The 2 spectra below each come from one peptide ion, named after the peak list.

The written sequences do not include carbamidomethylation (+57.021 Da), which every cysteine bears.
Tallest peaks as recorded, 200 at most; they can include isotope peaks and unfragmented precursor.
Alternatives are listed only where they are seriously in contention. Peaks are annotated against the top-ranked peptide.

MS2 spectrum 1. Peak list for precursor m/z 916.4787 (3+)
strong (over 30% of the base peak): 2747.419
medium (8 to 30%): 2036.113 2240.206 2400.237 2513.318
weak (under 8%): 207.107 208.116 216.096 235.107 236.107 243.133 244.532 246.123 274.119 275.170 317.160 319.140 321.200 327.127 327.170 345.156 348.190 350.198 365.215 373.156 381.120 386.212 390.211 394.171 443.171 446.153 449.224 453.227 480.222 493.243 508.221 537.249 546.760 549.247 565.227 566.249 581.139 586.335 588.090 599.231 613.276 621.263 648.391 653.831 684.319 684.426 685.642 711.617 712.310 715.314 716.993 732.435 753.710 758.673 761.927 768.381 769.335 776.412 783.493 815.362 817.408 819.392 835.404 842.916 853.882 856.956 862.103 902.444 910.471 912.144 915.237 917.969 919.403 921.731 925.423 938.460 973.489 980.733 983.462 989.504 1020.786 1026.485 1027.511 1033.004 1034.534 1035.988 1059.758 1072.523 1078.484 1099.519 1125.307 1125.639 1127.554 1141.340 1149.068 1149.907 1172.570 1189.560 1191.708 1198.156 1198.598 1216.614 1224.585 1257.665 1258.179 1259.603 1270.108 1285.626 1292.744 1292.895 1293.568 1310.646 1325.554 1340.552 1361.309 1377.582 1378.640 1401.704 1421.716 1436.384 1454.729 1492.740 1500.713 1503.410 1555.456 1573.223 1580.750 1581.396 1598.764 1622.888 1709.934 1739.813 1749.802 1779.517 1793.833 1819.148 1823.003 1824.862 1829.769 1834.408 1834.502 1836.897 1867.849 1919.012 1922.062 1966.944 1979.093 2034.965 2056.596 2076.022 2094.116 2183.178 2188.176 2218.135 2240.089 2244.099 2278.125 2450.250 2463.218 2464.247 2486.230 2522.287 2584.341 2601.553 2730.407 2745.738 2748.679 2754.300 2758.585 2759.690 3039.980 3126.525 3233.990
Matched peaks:
y6 684.426
y7 +V 783.493
y11 1191.708
y12 +T 1292.744
y15 +CGL 1622.888
y16 +S 1709.934
y17 +L 1823.003
y18 +V 1922.062
y19 +G 1979.093
y20 +G 2036.113
y21 +F 2183.178
y22 +G 2240.206
y23 +C 2400.237
y24 +L 2513.318
y25 +A 2584.341
b2 +YA 235.107
b3 +L 348.190
b4 +C 508.221
b6 +GF 712.310
b7 +G 769.335
b9 +GV 925.423
a4 480.222
a6 684.319
parent-H2O^3 910.471
parent 2747.419
internal-LC 274.119
internal-GFGG 319.140
internal-ALC 345.156
Proposed sequence: YALCGFGGVLSCGLTHTAVVPLDLVK (0.90)
Backbone bonds with an ion: 15 of 25; Organism: Mus musculus; Observed mass: 2746.414 Da; Cleavage: one end was not made by the enzyme

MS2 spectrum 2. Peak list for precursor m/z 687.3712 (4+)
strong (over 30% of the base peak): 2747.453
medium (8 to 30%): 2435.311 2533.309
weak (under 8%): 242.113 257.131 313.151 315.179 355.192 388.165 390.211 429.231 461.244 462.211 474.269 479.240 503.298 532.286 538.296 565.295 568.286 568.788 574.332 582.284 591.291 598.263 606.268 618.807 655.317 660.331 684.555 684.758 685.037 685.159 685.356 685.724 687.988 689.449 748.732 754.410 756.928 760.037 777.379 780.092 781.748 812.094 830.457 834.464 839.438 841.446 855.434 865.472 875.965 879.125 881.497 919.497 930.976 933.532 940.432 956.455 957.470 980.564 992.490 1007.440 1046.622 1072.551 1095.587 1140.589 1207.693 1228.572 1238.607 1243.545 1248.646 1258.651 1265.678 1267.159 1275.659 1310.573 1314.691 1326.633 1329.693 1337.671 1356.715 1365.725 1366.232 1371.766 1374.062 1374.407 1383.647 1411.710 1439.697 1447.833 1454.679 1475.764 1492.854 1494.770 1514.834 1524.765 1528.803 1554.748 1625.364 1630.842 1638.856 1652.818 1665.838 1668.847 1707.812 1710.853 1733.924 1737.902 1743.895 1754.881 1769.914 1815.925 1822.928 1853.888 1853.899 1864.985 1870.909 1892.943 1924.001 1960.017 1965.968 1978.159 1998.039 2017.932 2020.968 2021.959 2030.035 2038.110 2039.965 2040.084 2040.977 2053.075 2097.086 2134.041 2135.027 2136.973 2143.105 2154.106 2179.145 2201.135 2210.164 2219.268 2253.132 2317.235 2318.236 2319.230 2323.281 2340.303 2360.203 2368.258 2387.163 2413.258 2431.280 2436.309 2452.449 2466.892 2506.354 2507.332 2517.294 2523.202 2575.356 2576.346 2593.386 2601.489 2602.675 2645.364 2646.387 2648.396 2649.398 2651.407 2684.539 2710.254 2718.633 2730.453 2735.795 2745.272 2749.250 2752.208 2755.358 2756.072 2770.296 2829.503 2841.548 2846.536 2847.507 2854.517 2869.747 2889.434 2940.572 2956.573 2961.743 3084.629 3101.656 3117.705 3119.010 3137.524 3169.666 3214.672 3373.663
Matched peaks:
y3 +GWK 390.211
y4 +L 503.298
y5 +A 574.332
y8 +GLH 881.497
y9 +V 980.564
y12 +GAV 1207.693
y14^2 +HY 754.410
y15^3 +S 532.286
y16 +C 1754.881
y21 2317.235
y23 +TD 2533.309
y23^2 1267.159
y24 +L 2646.387
b4 429.231
b17 1864.985
b23 2413.258
y2-H2O 315.179
y23-NH3^2 1258.651
y24-H2O^2 1314.691
b20-H2O 2154.106
y21 13C 2318.236
y21 13C2 2319.230
Proposed sequence: VLTDPVRPLCSHYGAVVGLHALGWK isolated at M+1 (0.90)
Backbone bonds with an ion: 13 of 24; Organism: Mus musculus; Observed mass: 2745.456 Da (M+1 peak)

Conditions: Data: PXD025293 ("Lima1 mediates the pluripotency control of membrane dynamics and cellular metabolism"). The sample was sourced from Mus musculus. Sample details: treatment: proximity-dependent biotinylation of Lima1 interactors; extract: anti-biotin antibody enrichment of biotinylated peptides. Protein cleavage by trypsin. These spectra were measured on timsTOF Pro. Fragment m/z values are singly charged equivalents where a charge could be assigned, and as recorded otherwise.